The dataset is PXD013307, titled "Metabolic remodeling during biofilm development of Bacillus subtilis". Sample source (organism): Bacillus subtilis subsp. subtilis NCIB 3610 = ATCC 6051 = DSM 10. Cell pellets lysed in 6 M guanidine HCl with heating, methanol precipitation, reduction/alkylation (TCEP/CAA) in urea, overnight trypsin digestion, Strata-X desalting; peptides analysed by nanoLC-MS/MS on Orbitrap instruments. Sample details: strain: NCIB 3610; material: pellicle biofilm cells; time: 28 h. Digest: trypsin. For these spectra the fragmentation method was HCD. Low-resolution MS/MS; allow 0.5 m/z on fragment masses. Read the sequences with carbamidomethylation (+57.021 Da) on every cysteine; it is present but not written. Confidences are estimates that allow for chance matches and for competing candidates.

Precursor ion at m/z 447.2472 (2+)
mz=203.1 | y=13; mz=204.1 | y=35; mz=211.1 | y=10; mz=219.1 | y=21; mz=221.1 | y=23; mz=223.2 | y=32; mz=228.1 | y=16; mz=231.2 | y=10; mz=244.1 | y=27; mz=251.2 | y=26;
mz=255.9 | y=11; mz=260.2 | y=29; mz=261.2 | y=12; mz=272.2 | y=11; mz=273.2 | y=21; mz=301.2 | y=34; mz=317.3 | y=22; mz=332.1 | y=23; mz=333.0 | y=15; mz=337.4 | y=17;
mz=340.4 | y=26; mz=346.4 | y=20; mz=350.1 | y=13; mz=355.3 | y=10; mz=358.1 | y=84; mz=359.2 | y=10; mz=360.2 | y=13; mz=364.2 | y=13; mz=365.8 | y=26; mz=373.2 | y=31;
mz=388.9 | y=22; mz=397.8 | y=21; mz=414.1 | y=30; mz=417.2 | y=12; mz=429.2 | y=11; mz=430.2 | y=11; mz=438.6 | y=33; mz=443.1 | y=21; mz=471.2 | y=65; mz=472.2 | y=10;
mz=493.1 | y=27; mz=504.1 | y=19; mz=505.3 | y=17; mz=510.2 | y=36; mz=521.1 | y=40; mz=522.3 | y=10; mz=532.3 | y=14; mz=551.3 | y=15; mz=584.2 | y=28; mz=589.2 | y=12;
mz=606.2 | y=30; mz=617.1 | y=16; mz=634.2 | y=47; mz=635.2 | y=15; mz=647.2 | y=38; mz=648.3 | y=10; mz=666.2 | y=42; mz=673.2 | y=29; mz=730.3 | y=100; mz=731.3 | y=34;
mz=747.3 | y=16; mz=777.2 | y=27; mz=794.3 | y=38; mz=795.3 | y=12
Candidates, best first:
  YGYHIIK - 99%
Modified residues: none | Bonds covered: 6 of 6 | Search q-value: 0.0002 | From protein: Foldase protein PrsA (prsA, P24327) | Protein's organism: Bacillus subtilis
Explained peaks:
ion	m/z
y2	260.2
y3	373.2
y4	510.2
y5	673.2
y5(2+)	337.4
y6	730.3
b2	221.1
b4	521.1
b5	634.2
b6	747.3
b4 iso1	522.3
b5 iso1	635.2
y6 iso1	731.3